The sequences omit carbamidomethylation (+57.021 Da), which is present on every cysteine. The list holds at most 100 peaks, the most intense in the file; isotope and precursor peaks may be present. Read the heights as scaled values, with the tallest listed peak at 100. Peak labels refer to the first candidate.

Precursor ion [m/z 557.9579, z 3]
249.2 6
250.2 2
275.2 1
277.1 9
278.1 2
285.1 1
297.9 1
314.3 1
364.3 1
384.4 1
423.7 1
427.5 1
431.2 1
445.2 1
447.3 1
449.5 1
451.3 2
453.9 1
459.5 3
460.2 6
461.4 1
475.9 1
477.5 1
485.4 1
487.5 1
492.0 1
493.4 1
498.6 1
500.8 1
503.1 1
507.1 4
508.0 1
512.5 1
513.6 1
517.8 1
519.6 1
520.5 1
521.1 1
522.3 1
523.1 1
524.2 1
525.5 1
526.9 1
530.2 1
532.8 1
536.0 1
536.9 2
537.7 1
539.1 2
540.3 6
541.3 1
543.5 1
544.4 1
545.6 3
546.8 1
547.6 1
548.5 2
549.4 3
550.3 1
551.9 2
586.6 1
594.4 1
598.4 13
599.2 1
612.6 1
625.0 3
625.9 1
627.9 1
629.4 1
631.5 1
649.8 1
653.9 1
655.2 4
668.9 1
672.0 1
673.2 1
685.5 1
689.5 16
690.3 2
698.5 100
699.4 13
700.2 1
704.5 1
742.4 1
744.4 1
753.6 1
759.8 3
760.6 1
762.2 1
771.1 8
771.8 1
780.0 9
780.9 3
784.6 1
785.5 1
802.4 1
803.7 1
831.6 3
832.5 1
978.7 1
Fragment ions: 698.5 y14++ | 689.5 y14-H2O++ | 598.4 y12++ | 780.0 y15++ | 277.1 b2 | 771.1 y15-H2O++ | 249.2 a2 | 655.2 y13++
Peptide: LYSIASSALGDFGDKK 0.90
Calculated monoisotopic mass: 1670.8516 Da
Intensity explained: 57%
Bonds covered: 4 of 15
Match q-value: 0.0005
Measured neutral mass: 1670.852 Da
Order not fixed by the main ion series: A5-K16

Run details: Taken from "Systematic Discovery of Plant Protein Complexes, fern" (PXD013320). Sample source (organism): Ceratopteris richardii. Cleavage enzyme: trypsin. Note that the instrument was Orbitrap Fusion. Fragment m/z values are accurate only to about 0.5.